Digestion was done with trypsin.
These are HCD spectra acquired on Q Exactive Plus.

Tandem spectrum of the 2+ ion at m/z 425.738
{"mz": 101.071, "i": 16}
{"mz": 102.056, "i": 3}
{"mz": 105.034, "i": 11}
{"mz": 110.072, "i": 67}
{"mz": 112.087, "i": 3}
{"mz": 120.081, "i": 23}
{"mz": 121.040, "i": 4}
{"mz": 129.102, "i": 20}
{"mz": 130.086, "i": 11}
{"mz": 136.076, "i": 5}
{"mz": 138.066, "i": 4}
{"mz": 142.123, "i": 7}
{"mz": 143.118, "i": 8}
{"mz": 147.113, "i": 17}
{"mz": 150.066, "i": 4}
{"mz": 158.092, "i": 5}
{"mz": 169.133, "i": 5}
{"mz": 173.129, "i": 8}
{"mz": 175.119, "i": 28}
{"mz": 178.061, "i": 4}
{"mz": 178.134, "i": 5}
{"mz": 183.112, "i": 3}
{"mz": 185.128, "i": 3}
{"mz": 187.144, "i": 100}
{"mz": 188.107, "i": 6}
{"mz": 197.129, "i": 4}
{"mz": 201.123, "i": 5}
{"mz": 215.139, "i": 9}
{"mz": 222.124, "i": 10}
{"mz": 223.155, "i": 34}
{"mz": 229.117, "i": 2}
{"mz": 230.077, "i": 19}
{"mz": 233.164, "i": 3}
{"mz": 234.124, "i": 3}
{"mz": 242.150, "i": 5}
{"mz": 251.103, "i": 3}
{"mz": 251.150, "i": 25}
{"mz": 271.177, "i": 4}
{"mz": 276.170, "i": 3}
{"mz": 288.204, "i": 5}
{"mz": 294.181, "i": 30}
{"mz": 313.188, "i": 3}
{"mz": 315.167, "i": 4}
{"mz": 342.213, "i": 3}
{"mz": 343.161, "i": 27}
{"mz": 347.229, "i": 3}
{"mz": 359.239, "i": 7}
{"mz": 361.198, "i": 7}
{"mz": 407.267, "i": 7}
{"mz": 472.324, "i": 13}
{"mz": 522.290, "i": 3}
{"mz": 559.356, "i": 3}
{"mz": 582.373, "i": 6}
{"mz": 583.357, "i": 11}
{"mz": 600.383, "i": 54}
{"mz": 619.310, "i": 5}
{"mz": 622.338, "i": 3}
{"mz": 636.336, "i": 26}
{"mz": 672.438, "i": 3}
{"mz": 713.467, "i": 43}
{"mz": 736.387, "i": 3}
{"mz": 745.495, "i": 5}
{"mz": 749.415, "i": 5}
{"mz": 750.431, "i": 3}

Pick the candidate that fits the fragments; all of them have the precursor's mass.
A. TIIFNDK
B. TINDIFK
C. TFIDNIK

B

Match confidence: firm
Marked peaks: 120.081 imm(F), 129.102 y1-H2O, 130.086 y1-NH3, 147.113 y1, 187.144 a2, 197.129 b2-H2O, 215.139 b2, 276.170 y2-H2O, 294.181 y2, 343.161 internal IND, 407.267 y3, 522.290 y4, 619.310 y5-NH3, 636.336 y5, 749.415 y6